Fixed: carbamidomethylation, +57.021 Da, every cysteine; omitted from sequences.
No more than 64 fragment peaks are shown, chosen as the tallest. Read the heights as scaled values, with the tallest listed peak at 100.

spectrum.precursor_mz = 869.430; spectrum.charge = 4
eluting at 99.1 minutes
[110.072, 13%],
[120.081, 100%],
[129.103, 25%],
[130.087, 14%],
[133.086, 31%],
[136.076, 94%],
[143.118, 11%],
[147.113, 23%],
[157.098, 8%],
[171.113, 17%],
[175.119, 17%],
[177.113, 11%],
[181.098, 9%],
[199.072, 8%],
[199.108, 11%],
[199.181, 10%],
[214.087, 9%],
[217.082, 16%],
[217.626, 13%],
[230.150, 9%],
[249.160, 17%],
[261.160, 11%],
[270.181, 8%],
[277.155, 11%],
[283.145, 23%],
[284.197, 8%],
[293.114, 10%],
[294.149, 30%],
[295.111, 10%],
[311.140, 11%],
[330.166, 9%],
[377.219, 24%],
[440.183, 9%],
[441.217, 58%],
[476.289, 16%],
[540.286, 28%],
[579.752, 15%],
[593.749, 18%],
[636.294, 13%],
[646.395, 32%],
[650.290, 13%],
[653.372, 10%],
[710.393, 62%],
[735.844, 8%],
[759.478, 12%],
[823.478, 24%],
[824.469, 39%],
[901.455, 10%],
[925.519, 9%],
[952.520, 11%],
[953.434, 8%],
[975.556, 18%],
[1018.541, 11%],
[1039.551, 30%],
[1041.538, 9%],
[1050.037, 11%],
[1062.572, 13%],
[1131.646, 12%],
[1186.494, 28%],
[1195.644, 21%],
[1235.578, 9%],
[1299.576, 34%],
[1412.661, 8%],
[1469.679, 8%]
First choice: LYEFDLIDGYFPTVNYTTM(+15.99)IHTPENPVIR, 90%
Theoretical neutral mass: 3473.6853 Da | Bond coverage: 7 of 28 | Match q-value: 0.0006 | Protein: Lanosterol 14-alpha demethylase (CYP51A1, Q16850) | Organism: Homo sapiens | Measured neutral mass: 3473.691 Da | Order not shown by the fragments: L1-Y2, E3-F11, P12-V14, N15-I20, P23-I28
Peak labels:
110.072	immonium H
120.081	immonium F
136.076	immonium Y
175.119	y1
249.160	a2
277.155	b2
650.290	b5-H2O
710.393	y6-NH3
824.469	y7
901.455	y15++
925.519	y8
1050.037	y18++
1062.572	y9
Likely co-fragmented peptide: FYELYHM(+15.99)DALIGVSELGLVFM(+15.99)K, charge 3, m/z 869.77; its peaks: y1 147.113, y2 294.149, b2 311.140, b3 440.183, y3 441.217, y4 540.286, y5 653.372, y7 823.478, y8 952.520, y9 1039.551, b9 1186.494, y11 1195.644, b10 1299.576, b11 1412.661, b12 1469.679

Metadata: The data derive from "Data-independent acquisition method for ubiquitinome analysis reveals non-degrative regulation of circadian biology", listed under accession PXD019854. The sample comes from Homo sapiens. Recorded for this sample: strain: U2OS; material: cells; treatment: MG132 (proteasome inhibitor); dose: 10 µM; time: 4 h; medium: DMEM with 10% fetal bovine serum; extract: diGly (K-ε-GG) antibody enrichment; fraction: pool P1. The protease used was trypsin. Instrument: Q Exactive; fragmentation: HCD.